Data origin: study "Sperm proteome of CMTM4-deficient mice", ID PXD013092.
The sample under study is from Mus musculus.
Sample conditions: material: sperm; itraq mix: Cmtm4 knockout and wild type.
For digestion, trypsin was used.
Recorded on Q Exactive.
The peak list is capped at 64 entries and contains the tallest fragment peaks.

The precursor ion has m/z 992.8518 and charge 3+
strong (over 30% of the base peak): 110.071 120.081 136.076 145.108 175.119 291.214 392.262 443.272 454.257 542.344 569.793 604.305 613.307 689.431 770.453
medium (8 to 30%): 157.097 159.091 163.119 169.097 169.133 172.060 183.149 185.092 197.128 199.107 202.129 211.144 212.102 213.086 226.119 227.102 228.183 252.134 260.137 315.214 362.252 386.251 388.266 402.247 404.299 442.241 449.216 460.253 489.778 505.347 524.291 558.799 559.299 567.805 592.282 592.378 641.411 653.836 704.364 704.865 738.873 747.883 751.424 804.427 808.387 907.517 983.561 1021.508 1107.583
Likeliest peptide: [iTRAQ4plex]-GLQVVEHAC[Carbamidomethyl]SVTSLMLGETMPSITK[iTRAQ4plex] - secure, 99%
PTMs: an iTRAQ 4-plex tag on the N-terminus, carbamidomethylation on C9 and an iTRAQ 4-plex tag on K25 | Molecular formula: C122[13C]6H218N32[15N]2O40S3 | Monoisotopic mass: 2975.5374 Da | Backbone bonds with an ion: 16 of 24 | Order taken from the database: V11-L16, G17-M20
Fragment matches: 110.071 imm. H; 145.108 cleaved tag; 157.097 PS-28 internal; 185.092 PS internal; 202.129 b1; 291.214 y1; 315.214 b2; 392.262 y2; 443.272 b3; 454.257 b7^2+; 489.778 b8^2+; 505.347 y3; 542.344 b4; 569.793 b9^2+; 592.378 y4; 604.305 b10-18^2+; 613.307 b10^2+; 641.411 b5; 653.836 b11-18^2+; 689.431 y5; 704.364 b12-18^2+; 704.865 b12-18^2+ M+1; 747.883 b13-18^2+; 770.453 b6; 804.427 b14-18^2+; 907.517 b7; 1107.583 y9